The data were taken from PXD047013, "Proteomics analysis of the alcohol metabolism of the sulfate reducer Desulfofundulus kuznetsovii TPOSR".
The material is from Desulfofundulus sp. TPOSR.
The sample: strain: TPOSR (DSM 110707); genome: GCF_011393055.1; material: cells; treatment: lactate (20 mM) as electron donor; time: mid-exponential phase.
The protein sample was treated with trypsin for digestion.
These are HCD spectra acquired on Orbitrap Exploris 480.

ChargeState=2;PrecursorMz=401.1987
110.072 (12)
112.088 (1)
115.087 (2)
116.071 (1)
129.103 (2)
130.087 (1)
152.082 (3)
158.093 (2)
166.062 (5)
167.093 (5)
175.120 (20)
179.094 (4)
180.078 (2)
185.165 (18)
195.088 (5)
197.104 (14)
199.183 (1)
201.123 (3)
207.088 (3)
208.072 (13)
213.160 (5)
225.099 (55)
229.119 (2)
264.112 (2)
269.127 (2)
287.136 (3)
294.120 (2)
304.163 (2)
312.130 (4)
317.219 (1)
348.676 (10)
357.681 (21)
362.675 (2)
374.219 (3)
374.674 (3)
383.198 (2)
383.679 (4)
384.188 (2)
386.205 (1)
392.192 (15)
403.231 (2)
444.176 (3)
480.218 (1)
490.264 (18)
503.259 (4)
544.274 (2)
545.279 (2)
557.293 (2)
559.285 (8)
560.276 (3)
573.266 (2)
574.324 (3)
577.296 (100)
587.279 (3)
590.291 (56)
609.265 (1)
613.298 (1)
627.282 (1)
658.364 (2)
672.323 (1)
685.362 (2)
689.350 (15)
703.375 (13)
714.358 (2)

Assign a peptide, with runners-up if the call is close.
SHSSVER, confident

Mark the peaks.
175.120 y1, 304.163 y2, 403.231 y3, 490.264 y4, 577.296 y5, 714.358 y6, 357.681 y6(2+), 225.099 b2, 312.130 b3, 158.093 y1-17, 287.136 y2-17, 386.205 y3-17, 559.285 y5-18, 348.676 y6-18(2+), 207.088 b2-18, 294.120 b3-18, 480.218 b5-18, 609.265 b6-18, 197.104 a2, 392.192 precursor-18(2+), 201.123 VE-28 internal, 229.119 VE internal, 110.072 immonium H, 112.088 immonium R-17

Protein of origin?
Adenylosuccinate lyase (GFC01_14605, A0A6N7IVJ5, Desulfofundulus thermobenzoicus), residues 304 to 310; the same sequence is also encoded elsewhere (other genes: 1).

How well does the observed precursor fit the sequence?
The calculated value is m/z 401.1961, and the resulting error is +6.4 ppm.

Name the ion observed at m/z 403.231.
m/z 403.231 is identified as y3, representing the last 3 residues (VER), charge 1+.